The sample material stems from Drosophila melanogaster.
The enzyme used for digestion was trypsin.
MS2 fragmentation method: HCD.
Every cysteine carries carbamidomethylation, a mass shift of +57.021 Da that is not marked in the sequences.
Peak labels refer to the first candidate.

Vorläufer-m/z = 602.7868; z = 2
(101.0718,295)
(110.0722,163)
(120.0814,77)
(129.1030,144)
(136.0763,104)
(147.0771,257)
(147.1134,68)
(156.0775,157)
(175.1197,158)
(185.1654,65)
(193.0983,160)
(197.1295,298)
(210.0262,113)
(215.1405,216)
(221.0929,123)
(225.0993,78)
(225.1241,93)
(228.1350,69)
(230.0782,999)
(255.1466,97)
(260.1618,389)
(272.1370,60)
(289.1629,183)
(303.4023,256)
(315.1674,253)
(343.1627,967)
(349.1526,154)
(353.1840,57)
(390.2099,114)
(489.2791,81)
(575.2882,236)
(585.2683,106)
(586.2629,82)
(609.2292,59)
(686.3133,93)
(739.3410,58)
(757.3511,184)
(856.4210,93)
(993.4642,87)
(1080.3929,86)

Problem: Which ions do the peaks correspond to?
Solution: 156.0775 y1 +H, 255.1466 y2 +V, 585.2683 y6, 686.3133 y7 +T, 757.3511 y8 +A, 856.4210 y9 +V, 221.0929 b2 +GY, 349.1526 b3 +Q, 739.3410 y8-H2O, 193.0983 a2, 101.0718 Q immonium, 110.0722 H immonium, 136.0763 Y immonium

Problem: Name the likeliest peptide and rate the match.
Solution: GYQVATGGTDVH
Est. probability: 99%
Not ruled out: n/a

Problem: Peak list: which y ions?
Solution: y1, y2, y6, y7, y8 and y9.